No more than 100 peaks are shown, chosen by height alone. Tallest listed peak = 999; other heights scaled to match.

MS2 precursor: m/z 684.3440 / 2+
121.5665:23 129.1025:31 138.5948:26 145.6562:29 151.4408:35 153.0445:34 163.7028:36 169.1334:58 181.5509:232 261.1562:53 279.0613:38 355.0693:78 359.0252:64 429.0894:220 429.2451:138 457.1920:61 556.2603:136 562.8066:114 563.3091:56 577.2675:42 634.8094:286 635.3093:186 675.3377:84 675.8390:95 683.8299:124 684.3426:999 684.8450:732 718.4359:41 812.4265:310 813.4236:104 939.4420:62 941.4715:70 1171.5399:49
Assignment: VPTEEPGTQPANK
Est. probability: 0.99
Next best: none close
Chemical formula: C58H94N16O22 | Calculated monoisotopic mass: 1366.6729 Da | Explained intensity: 73% | Bond coverage: 5 of 12 | Protein: Ras association domain-containing protein 4 (Rassf4, Q8CB96) | Species: Mus musculus | Order not shown by the fragments: P2-E4, P6-Q9, P10-A11, N12-K13
Fragment assignments: y2 261.1562 | y4 429.2451 | y8 812.4265 | y9 941.4715 | y12++ 634.8094 | b5 556.2603 | b9 939.4420 | y1-H2O 129.1025 | a2 169.1334 | parent-H2O++ 675.3377 | parent++ 684.3426 | int PTEE 457.1920 | y12++ 13C 635.3093 | parent-H2O++ 13C 675.8390 | parent++ 13C 684.8450 | y8 13C 813.4236

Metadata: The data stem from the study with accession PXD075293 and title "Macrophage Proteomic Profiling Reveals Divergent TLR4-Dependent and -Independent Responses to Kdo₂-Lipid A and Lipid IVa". Sample source (organism): Mus musculus. Immortalized mouse bone-marrow-derived macrophages were stimulated with hexa-acylated Kdo2-lipid A or tetra-acylated lipid IVa extracellularly, by transfection, or by Pam3CSK4 priming followed by transfection (non-canonical inflammasome stimulation), and profiled by label-free proteomics. These runs are a pilot comparing acyloxyacyl hydrolase (AOAH) knockout and wild-type macrophages under double stimulation with Kdo2-lipid A. Sample conditions: strain: immortalized bone-marrow-derived macrophages (iBMDM); material: cells; genotype: wild type; treatment: Pam3CSK4 priming then transfected Kdo2-lipid A (double stimulation); time: 6 h priming then 24 h transfection. enzyme=trypsin. Which instrument and fragmentation? LTQ Orbitrap Elite and HCD.